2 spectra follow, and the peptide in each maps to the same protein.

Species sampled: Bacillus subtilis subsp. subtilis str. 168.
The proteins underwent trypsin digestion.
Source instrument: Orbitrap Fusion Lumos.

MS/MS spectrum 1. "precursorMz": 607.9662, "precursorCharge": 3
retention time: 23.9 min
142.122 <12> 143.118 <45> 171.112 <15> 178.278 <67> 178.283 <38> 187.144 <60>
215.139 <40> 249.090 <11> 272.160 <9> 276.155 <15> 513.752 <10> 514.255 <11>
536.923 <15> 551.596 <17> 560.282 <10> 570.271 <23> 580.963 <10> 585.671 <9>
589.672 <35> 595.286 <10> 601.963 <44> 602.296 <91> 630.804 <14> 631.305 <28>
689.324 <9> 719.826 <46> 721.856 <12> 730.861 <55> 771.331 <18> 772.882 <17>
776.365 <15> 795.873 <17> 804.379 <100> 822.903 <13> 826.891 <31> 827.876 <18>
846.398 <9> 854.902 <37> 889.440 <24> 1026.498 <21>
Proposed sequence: LTM(+15.99)SLAYHSLEFHEK
Probability: 0.99
Identified fragments: [(276.155, "y2"), (560.282, "y4"), (689.324, "y5"), (889.440, "y7"), (1026.498, "y8"), (513.752, "y8++"), (595.286, "y9++"), (630.804, "y10++"), (730.861, "y12++"), (804.379, "y13++"), (854.902, "y14++"), (570.271, "y14+++"), (215.139, "b2"), (721.856, "y12-H2O++"), (822.903, "y14-CH4SO++"), (187.144, "a2"), (601.963, "p-H2O+++"), (249.090, "TM(+15.99) internal"), (272.160, "SLA internal"), (514.255, "y8++ isotope"), (602.296, "p-H2O+++ isotope")]

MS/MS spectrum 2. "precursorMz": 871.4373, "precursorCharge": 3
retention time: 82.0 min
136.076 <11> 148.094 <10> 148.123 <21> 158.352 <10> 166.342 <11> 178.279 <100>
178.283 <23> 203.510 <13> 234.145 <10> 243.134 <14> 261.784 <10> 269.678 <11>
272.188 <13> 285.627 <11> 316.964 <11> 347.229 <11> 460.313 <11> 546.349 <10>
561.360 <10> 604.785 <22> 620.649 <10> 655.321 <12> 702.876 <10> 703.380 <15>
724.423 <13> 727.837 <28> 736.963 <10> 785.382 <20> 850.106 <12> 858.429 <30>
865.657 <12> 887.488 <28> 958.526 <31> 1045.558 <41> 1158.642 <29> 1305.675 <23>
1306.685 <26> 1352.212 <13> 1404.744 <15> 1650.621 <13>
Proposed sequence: LAEQNGATLYM(+15.99)VM(+15.99)LSAYYTLLSK
Probability: 0.98
Identified fragments: [(234.145, "y2"), (347.229, "y3"), (460.313, "y4"), (561.360, "y5"), (724.423, "y6"), (887.488, "y7"), (958.526, "y8"), (1045.558, "y9"), (1158.642, "y10"), (1305.675, "y11"), (1404.744, "y12"), (702.876, "y12++"), (785.382, "b8"), (850.106, "p-CH4SO+++"), (136.076, "immonium Y"), (703.380, "y12++ isotope"), (1306.685, "y11 isotope")]

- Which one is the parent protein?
  Surfactin synthase subunit 1 (srfAA, P27206).